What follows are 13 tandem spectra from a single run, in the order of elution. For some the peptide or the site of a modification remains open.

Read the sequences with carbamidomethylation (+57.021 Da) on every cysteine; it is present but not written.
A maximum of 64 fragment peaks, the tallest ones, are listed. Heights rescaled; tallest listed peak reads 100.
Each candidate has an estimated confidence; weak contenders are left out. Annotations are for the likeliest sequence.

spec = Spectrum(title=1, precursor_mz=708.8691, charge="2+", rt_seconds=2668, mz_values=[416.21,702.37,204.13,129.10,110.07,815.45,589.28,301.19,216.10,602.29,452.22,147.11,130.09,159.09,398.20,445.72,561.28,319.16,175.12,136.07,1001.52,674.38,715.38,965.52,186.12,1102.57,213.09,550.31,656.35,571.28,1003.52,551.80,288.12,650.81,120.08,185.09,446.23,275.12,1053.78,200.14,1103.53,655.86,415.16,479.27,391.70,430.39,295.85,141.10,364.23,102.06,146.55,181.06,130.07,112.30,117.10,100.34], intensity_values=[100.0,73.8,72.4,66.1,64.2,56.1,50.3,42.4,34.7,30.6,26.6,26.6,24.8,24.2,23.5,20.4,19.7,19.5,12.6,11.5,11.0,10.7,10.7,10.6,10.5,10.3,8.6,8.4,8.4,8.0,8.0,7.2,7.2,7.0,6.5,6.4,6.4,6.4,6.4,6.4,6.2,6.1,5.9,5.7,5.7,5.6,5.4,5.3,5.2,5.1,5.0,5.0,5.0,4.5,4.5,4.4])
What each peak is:
- y1, 147.11
- y2, 204.13
- y3, 319.16
- y4, 416.21
- y5, 602.29
- y6, 715.38
- y8, 965.52
- y9, 1102.57
- y9++, 551.80
- b2, 216.10
- b4, 452.22
- b5, 589.28
- b6, 702.37
- b7, 815.45
- y1-H2O, 129.10
- y1-NH3, 130.09
- y2-H2O, 186.12
- y4-H2O, 398.20
- y11-H2O++, 656.35
- b5-H2O, 571.28
- a5, 561.28
- PD-CO internal, 185.09
- PD internal, 213.09
- HH internal, 275.12
- HII internal, 364.23
- HIIW internal, 550.31
- immonium H, 110.07
- immonium W, 159.09
Assignment: SQVHHIIWPDGK [confident]
PTMs: none
Elemental formula: C65H97N19O17
Theoretical neutral mass: 1415.7310 Da
Error: -5.2 ppm
Residues whose order the peaks leave open: S1-Q2

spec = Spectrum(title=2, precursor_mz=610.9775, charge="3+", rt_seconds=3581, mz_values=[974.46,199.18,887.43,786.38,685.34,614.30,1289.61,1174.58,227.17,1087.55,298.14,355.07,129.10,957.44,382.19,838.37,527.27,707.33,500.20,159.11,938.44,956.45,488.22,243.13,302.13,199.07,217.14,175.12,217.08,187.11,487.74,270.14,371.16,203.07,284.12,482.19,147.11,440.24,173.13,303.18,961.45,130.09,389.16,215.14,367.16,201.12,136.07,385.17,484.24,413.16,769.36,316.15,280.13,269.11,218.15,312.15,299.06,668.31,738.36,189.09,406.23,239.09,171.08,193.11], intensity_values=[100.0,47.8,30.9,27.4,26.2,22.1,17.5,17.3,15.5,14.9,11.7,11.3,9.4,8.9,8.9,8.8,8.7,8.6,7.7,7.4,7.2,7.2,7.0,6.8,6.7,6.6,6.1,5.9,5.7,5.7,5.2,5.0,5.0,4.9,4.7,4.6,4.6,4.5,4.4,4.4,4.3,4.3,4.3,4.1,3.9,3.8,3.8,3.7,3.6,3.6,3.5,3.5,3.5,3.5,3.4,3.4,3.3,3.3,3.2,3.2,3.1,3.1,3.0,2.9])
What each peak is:
- y1, 175.12
- y2, 303.18
- y3, 440.24
- y4, 527.27
- y5, 614.30
- y6, 685.34
- y7, 786.38
- y8, 887.43
- y9, 974.46
- y9++, 487.74
- y10, 1087.55
- y11, 1174.58
- y12, 1289.61
- y14++, 738.36
- b2, 227.17
- y6-NH3, 668.31
- y7-NH3, 769.36
- y9-H2O, 956.45
- y9-NH3, 957.44
- a2, 199.18
- SV-CO internal, 159.11
- ST-H2O internal, 171.08
- SI-CO internal, 173.13
- SV internal, 187.11
- ST internal, 189.09
- ES-H2O internal, 199.07
- SI internal, 201.12
- DS internal, 203.07
- IE-CO internal, 215.14
- ES internal, 217.08
- IE internal, 243.13
- SVD-H2O internal, 284.12
- ESV-H2O internal, 298.14
- SVD internal, 302.13
- ESV internal, 316.15
- SVDS internal, 389.16
Assignment: IIESVDSISTTASSHQR [confident]
PTMs: none
Elemental formula: C75H127N23O30
Theoretical neutral mass: 1829.9119 Da
Error: -0.7 ppm
Residues whose order the peaks leave open: S4-V5

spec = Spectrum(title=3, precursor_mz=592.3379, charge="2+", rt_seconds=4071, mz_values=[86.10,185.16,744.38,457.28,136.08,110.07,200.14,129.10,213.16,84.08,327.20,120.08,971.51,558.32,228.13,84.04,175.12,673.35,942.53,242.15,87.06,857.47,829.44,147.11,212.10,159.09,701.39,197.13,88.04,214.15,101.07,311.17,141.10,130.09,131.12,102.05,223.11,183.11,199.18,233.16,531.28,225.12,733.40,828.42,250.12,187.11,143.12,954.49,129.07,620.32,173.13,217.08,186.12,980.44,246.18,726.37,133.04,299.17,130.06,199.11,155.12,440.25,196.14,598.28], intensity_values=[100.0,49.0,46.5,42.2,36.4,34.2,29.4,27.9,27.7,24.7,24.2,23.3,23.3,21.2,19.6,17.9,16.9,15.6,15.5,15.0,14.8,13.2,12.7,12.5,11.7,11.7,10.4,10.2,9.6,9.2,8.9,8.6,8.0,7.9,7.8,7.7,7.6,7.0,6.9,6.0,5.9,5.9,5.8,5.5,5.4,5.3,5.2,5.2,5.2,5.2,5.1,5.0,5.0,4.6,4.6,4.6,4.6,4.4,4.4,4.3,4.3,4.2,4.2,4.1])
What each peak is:
- y1, 147.11
- y2, 246.18
- y4, 457.28
- y5, 558.32
- y6, 673.35
- y7, 744.38
- y8, 857.47
- y9, 971.51
- b2, 213.16
- b3, 327.20
- y1-H2O, 129.10
- y1-NH3, 130.09
- y4-NH3, 440.25
- y7-H2O, 726.37
- y9-NH3, 954.49
- a2, 185.16
- TP internal, 199.11
- LN-CO internal, 200.14
- PN internal, 212.10
- DT internal, 217.08
- LN internal, 228.13
- NIA internal, 299.17
- PNV internal, 311.17
- immonium K-NH3, 84.08
- immonium L/I, 86.10
- immonium N, 87.06
- immonium D, 88.04
Assignment: VLNIADTPNVK [confident]
PTMs: none
Elemental formula: C52H90N14O17
Theoretical neutral mass: 1182.6608 Da
Error: +0.3 ppm
Residues whose order the peaks leave open: V1-L2, P8-N9

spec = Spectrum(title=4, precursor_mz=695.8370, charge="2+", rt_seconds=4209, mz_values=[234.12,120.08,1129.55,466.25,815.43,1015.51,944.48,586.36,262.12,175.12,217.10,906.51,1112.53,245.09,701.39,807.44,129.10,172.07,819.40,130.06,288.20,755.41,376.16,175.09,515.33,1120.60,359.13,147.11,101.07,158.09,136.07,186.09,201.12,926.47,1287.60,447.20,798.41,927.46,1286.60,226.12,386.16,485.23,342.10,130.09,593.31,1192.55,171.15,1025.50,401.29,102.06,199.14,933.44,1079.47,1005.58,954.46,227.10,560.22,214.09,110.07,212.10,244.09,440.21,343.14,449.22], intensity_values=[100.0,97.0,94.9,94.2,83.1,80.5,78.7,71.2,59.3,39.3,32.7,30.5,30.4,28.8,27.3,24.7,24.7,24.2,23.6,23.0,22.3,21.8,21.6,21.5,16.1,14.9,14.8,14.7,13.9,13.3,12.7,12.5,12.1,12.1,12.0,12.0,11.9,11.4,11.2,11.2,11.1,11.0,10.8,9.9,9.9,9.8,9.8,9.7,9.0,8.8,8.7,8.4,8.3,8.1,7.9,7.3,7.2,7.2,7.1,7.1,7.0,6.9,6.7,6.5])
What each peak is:
- y1, 147.11
- y4, 593.31
- y6, 819.40
- y7, 933.44
- y1-H2O, 129.10
- y1-NH3, 130.09
- y6-CH4SO, 755.41
- b4-H2O, 440.21
- a2, 201.12
- immonium Q, 101.07
- immonium E, 102.06
Assignment: IDQTNPEWM[Oxidation]IK [probable]
PTMs: oxidation on M9
Elemental formula: C61H95N15O20S
Theoretical neutral mass: 1389.6599 Da
Error: -0.3 ppm
Residues whose order the peaks leave open: I1-T4, P6-E7, W8-I10

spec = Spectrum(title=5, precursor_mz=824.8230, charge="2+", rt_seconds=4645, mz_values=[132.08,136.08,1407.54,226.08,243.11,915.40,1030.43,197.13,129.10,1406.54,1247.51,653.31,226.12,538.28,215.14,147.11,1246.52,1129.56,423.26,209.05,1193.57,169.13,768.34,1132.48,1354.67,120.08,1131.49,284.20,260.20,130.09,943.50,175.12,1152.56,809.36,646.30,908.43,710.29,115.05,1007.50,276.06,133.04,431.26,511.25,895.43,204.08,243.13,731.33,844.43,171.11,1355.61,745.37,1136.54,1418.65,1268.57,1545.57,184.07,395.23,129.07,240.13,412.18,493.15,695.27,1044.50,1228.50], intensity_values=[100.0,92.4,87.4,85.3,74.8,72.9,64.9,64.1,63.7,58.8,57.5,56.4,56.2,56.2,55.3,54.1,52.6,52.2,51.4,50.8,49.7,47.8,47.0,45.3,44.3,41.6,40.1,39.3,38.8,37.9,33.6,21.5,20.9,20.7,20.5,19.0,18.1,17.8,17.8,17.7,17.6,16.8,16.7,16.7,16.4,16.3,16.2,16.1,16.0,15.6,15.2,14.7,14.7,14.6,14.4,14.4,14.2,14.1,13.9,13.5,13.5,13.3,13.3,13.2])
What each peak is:
- y1, 147.11
- y2, 260.20
- y3, 423.26
- y4, 538.28
- y5, 653.31
- y6, 768.34
- y7, 915.40
- y8, 1030.43
- y9, 1131.49
- y10, 1246.52
- y11, 1406.54
- b2, 243.11
- y1-H2O, 129.10
- y1-NH3, 130.09
- y10-H2O, 1228.50
- y11-NH3++, 695.27
- b2-NH3, 226.08
- CD internal, 276.06
- immonium F, 120.08
- immonium C(cam), 133.04
- immonium Y, 136.08
- y11 M+1, 1407.54
Assignment: NQCDTDFDDDYIK [confident]
PTMs: only the fixed ones
Elemental formula: C68H97N17O29S
Theoretical neutral mass: 1647.6359 Da
Error: -2.7 ppm
Residues whose order the peaks leave open: N1-Q2

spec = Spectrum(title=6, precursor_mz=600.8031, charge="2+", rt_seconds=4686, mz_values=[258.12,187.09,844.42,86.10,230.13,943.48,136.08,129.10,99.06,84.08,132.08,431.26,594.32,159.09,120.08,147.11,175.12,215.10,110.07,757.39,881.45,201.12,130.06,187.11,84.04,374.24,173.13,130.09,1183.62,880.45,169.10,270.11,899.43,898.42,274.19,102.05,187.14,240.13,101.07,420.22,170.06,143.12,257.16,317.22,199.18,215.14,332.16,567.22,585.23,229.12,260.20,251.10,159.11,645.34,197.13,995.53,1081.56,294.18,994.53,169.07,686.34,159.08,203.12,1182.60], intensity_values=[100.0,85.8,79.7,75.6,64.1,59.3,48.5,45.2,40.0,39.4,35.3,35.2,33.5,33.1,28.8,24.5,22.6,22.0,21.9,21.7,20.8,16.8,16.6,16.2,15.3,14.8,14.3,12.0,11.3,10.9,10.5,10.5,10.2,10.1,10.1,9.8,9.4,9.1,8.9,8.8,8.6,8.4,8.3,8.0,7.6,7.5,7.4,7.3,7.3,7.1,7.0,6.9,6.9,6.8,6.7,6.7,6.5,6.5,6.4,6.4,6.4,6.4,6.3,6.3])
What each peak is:
- y1, 147.11
- y2, 260.20
- y3, 317.22
- y4, 374.24
- y5, 431.26
- y6, 594.32
- y7, 757.39
- y8, 844.42
- y9, 943.48
- b2, 258.12
- y1-H2O, 129.10
- y1-NH3, 130.09
- a2, 230.13
- VS-CO internal, 159.11
- VS-H2O internal, 169.10
- VS internal, 187.11
- SY internal, 251.10
- immonium K-NH3, 84.08
- immonium L/I, 86.10
- immonium Y, 136.08
- immonium W, 159.09
Assignment: AWVSYYGGGIK [confident]
PTMs: none
Elemental formula: C58H81N13O15
Theoretical neutral mass: 1199.5975 Da
Error: -4.9 ppm
Residues whose order the peaks leave open: A1-W2

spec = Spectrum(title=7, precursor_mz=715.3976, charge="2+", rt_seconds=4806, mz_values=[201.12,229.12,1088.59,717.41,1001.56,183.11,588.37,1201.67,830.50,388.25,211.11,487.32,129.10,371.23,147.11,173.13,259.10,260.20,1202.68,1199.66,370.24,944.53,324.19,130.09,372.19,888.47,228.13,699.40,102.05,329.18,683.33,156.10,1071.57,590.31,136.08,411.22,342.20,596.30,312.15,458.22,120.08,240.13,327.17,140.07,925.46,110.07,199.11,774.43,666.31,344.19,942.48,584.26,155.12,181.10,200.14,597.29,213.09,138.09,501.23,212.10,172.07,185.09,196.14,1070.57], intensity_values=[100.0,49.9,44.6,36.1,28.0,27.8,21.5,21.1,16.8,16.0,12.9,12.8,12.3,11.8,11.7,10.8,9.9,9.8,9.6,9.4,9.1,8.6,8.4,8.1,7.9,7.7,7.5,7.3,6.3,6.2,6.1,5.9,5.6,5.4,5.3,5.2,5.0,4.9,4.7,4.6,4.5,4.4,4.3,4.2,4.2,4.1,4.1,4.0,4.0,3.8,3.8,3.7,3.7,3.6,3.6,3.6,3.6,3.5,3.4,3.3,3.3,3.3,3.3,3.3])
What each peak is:
- y1, 147.11
- y2, 260.20
- y3, 388.25
- y4, 487.32
- y5, 588.37
- y6, 717.41
- y7, 830.50
- y8, 944.53
- y9, 1001.56
- y10, 1088.59
- y11, 1201.67
- b2, 229.12
- b3, 342.20
- y1-H2O, 129.10
- y1-NH3, 130.09
- y3-H2O, 370.24
- y3-NH3, 371.23
- y6-H2O, 699.40
- y10-NH3, 1071.57
- b2-H2O, 211.11
- b3-H2O, 324.19
- b4-H2O, 411.22
- b9-H2O, 925.46
- a1, 102.05
- a2, 201.12
- GN internal, 172.07
- NI-CO internal, 200.14
- NI internal, 228.13
- SGN internal, 259.10
- TVQ internal, 329.18
- LSGN internal, 372.19
- NIET internal, 458.22
Assignment: EVLSGNIETVQIK [confident]
PTMs: none
Elemental formula: C62H108N16O22
Theoretical neutral mass: 1428.7824 Da
Error: -1.2 ppm
Residues whose order the peaks leave open: E1-V2
Probably mixed in: QTPTINALAICAR, charge 2, m/z 714.88; its peaks: b3 327.17, y5 590.31, y7 774.43, y8 888.47, y11 1199.66

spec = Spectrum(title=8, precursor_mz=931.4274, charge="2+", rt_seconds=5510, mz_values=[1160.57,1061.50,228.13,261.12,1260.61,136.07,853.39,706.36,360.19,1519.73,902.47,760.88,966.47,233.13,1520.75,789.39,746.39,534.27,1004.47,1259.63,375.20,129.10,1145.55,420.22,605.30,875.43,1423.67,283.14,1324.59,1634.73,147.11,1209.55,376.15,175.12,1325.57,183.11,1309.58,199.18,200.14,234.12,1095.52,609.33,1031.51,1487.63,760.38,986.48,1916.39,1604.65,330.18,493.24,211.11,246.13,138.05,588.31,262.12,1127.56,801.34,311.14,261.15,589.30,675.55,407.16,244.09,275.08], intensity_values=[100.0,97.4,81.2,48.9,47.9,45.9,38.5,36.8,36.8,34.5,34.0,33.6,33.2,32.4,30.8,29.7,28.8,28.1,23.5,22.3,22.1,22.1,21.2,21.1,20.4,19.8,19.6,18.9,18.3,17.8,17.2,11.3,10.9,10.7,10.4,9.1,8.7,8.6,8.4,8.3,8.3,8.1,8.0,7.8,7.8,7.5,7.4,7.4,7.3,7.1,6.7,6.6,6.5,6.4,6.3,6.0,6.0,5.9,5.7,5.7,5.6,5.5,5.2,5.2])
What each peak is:
- y1, 147.11
- y3, 420.22
- y4, 534.27
- y5, 605.30
- y6, 706.36
- y7, 853.39
- y8, 966.47
- y9, 1095.52
- y10, 1209.55
- y11, 1324.59
- y12, 1487.63
- y13, 1634.73
- b2, 228.13
- b3, 375.20
- y1-H2O, 129.10
- y7-CH4SO, 789.39
- y8-CH4SO, 902.47
- y9-CH4SO, 1031.51
- y10-CH4SO, 1145.55
- b2-NH3, 211.11
- a2, 200.14
- immonium Y, 136.07
Assignment: INFYDNELM[Oxidation]TANCIK [confident]
PTMs: oxidation on M9
Elemental formula: C80H124N20O27S2
Theoretical neutral mass: 1860.8386 Da
Error: +0.9 ppm
Residues whose order the peaks leave open: I1-N2, C13-I14
Probably mixed in: ILDPYVVGEEHYTVAR, charge 2, m/z 930.98; its peaks: y1 175.12, y5 609.33, y6 746.39, y7 875.43, y8 1004.47, y9 1061.50, y10 1160.57, y11 1259.63

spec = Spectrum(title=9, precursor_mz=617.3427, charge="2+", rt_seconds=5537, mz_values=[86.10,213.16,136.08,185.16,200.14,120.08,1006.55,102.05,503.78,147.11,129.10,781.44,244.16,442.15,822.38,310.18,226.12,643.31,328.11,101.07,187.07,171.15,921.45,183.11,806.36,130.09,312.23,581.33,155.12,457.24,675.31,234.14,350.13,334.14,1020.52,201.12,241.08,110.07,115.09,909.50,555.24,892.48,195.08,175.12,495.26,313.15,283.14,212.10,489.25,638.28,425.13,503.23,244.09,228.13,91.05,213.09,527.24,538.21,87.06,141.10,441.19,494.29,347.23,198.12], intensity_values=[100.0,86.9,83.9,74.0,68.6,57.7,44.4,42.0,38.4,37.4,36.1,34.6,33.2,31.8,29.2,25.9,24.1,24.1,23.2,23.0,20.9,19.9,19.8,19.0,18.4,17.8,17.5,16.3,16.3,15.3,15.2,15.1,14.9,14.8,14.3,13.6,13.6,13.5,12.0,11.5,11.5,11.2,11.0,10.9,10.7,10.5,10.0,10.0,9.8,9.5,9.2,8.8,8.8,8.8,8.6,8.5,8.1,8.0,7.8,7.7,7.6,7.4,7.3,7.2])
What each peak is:
- y1, 147.11
- y2, 234.14
- y3, 347.23
- y4, 494.29
- y5, 581.33
- y7, 781.44
- y8, 909.50
- y9, 1006.55
- y9++, 503.78
- b2, 228.13
- y1-H2O, 129.10
- y1-NH3, 130.09
- y8-NH3, 892.48
- a1, 87.06
- a2, 200.14
- PQS internal, 313.15
- immonium L/I, 86.10
- immonium Q, 101.07
- immonium F, 120.08
Assignment: NLPQSISFLSK [confident]
PTMs: none
Elemental formula: C56H92N14O17
Theoretical neutral mass: 1232.6765 Da
Error: -4.6 ppm
Residues whose order the peaks leave open: N1-L2, S5-I6
Probably mixed in: NPDDITQEEYGEFYK, charge 3, m/z 616.60; its peaks: b2 212.10, y2 310.18, b4 442.15, y3 457.24, b5 555.24, y5 643.31, y6 806.36

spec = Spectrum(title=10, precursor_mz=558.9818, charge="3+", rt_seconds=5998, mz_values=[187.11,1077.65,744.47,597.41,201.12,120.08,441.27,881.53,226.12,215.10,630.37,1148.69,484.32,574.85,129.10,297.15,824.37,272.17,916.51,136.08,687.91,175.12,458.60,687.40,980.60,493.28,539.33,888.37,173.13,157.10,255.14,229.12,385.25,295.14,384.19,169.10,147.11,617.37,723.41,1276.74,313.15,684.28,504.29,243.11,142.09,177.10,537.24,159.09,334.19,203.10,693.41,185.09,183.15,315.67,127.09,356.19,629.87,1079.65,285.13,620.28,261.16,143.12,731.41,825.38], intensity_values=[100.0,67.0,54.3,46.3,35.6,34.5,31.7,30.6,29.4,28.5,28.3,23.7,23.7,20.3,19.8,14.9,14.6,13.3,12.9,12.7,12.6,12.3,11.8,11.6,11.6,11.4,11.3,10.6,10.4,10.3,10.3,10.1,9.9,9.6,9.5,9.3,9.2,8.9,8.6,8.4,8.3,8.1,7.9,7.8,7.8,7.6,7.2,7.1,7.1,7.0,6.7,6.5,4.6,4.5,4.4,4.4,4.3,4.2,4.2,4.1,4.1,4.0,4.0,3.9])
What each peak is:
- y1, 175.12
- y2, 272.17
- y3, 385.25
- y4, 484.32
- y5, 597.41
- y6, 744.47
- y7, 881.53
- y7++, 441.27
- y8, 980.60
- y9, 1077.65
- y9++, 539.33
- y10, 1148.69
- y10++, 574.85
- y11, 1276.74
- y12++, 687.40
- y12+++, 458.60
- b2, 215.10
- y2-NH3, 255.14
- y11-NH3++, 630.37
- a2, 187.11
- SP-CO internal, 157.10
- AP internal, 169.10
- SP internal, 185.09
- PQ internal, 226.12
- FL internal, 261.16
- HF internal, 285.13
- SPQ-H2O internal, 295.14
- PQA internal, 297.15
- SPQ internal, 313.15
- PVH internal, 334.19
- SPQA internal, 384.19
- PQAPV internal, 493.28
- PVHFLV internal, 693.41
- immonium F, 120.08
- y12++ M+1, 687.91
Assignment: DVSPQAPVHFLVIPR [confident]
PTMs: none
Elemental formula: C78H123N21O20
Theoretical neutral mass: 1673.9253 Da
Error: -1.0 ppm
Residues whose order the peaks leave open: D1-V2

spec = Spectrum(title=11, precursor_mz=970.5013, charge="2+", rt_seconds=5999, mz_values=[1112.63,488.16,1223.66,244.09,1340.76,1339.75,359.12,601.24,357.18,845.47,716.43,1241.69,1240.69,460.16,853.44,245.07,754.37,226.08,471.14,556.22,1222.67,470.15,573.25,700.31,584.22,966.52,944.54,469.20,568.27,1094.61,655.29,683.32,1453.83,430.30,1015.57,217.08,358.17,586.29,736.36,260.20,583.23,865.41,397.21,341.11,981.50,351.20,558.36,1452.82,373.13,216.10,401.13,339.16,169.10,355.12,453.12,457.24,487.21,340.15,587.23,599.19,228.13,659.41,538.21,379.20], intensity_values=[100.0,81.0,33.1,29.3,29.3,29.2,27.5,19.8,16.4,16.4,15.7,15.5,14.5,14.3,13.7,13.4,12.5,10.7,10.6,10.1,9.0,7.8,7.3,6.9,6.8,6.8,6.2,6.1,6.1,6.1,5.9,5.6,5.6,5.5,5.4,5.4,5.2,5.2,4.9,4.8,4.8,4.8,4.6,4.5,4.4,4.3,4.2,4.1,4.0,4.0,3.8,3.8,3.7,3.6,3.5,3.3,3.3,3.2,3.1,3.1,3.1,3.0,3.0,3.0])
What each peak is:
- y2, 260.20
- y4, 430.30
- y5, 558.36
- y6, 659.41
- y7, 716.43
- y8, 845.47
- y9, 944.54
- y10, 1015.57
- y11, 1112.63
- y12, 1240.69
- y13, 1339.75
- y14, 1452.82
- b2, 245.07
- b3, 359.12
- b4, 488.16
- b5, 601.24
- b6, 700.31
- y11-H2O, 1094.61
- y12-H2O, 1222.67
- y12-NH3, 1223.66
- b3-H2O, 341.11
- b4-H2O, 470.15
- b4-NH3, 471.14
- b5-H2O, 583.23
- b5-NH3, 584.22
- a2, 217.08
- a4, 460.16
- a5, 573.25
- PA internal, 169.10
- EN-CO internal, 216.10
- EN-H2O internal, 226.08
- VQ internal, 228.13
- EN internal, 244.09
- NEI-H2O internal, 339.16
- ENE-H2O internal, 355.12
- NEI internal, 357.18
- GTQA internal, 358.17
- ENE internal, 373.13
- PAVE internal, 397.21
- y12 M+1, 1241.69
- y13 M+1, 1340.76
- y14 M+1, 1453.83
Assignment: DENEIVQPAVEGTQAVLK [confident]
PTMs: none
Elemental formula: C83H138N22O31
Theoretical neutral mass: 1938.9898 Da
Error: -0.9 ppm
Residues whose order the peaks leave open: D1-E2, A15-V16, L17-K18

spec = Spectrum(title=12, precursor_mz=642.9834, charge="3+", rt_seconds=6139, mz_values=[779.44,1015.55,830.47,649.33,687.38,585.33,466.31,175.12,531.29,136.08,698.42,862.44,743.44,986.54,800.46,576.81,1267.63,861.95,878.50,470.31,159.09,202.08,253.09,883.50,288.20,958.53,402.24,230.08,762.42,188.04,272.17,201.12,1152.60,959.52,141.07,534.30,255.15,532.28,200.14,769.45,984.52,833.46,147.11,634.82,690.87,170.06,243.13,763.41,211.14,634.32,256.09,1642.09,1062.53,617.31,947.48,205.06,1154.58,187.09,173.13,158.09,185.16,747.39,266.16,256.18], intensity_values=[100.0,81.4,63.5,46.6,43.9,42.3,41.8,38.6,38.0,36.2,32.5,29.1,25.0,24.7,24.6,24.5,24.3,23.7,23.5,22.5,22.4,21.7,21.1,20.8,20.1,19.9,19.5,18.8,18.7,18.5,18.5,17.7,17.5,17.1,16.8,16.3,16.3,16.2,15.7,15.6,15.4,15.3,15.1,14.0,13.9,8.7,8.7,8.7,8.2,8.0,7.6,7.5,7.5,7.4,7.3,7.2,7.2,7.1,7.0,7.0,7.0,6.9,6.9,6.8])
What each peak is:
- y1, 175.12
- y2, 288.20
- y3, 402.24
- y4, 531.29
- y6, 743.44
- y7, 830.47
- y8, 958.53
- y9, 1015.55
- y10, 1152.60
- y10++, 576.81
- y11, 1267.63
- y11++, 634.32
- y15++, 861.95
- b2, 205.06
- y1-NH3, 158.09
- b2-CH4SO, 141.07
- b3-CH4SO, 256.09
Assignment: GM[Oxidation]DNLLDHGQSVLENLR [confident]
PTMs: oxidation on M2
Elemental formula: C79H131N25O29S
Theoretical neutral mass: 1925.9265 Da
Error: +1.0 ppm
Residues whose order the peaks leave open: G1-M2, D3-L6, V12-L13

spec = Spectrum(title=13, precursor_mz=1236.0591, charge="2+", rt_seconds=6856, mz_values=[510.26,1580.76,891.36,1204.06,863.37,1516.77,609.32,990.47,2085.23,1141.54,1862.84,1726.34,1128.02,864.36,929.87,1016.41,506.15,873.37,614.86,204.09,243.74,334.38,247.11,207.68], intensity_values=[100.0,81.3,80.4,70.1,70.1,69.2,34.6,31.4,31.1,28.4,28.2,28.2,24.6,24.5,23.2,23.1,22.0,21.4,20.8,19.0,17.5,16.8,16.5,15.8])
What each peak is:
- y4, 510.26
- y5, 609.32
- y14, 1580.76
- b7, 891.36
- b2-H2O, 247.11
- b7-H2O, 873.37
- a7, 863.37
- precursor-CH4SO++, 1204.06
Assignment: YTIDCTHPVEDGIM[Oxidation]DVVSFEK [possible]

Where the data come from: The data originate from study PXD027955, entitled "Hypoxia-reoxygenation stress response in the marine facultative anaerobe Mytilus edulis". The sample was obtained from Mytilus edulis. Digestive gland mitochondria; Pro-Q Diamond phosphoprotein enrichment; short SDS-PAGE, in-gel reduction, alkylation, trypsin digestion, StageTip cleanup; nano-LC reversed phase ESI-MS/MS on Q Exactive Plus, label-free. Proteolysis: trypsin.